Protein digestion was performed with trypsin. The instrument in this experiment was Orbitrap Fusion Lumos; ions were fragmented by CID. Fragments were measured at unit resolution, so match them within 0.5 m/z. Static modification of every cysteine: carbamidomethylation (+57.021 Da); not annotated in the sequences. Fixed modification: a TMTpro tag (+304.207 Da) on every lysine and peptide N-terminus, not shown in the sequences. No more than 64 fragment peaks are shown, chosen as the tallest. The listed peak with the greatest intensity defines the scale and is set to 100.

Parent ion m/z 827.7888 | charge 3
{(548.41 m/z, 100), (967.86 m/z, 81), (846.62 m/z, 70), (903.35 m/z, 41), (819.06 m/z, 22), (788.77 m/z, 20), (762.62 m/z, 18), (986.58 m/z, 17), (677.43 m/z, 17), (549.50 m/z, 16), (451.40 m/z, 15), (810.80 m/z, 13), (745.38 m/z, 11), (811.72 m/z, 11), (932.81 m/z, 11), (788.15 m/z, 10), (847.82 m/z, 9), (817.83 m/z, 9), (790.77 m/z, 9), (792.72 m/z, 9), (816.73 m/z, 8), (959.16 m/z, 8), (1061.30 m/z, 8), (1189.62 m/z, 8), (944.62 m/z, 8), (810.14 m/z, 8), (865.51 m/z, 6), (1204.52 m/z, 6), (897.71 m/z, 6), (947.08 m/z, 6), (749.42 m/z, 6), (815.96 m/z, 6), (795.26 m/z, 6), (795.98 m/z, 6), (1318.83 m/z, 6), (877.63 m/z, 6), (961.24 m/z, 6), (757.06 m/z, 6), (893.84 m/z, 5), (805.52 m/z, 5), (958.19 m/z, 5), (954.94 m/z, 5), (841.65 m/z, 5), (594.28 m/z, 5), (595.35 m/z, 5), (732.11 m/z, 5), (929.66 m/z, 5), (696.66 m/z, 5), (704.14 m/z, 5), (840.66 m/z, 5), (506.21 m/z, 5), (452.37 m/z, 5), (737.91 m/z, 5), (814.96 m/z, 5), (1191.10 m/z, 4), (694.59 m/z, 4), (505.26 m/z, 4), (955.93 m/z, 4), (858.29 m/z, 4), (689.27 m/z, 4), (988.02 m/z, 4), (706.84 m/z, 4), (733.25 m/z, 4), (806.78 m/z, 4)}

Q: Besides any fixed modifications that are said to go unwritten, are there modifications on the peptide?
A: None to report.

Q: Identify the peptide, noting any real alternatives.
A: IQDALCALESSQALEPK, almost certain

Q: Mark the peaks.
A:
548.41  y(2)
967.86  b(15)++
846.62  b(13)++
903.35  b(14)++
819.06  y(12)++
677.43  y(3)
549.50  y(2) 13C
451.40  y(1)
810.80  b(12)++
1189.62  b(8)
1318.83  b(9)
452.37  y(1) 13C

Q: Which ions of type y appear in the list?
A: y1, y2, y3 and y12.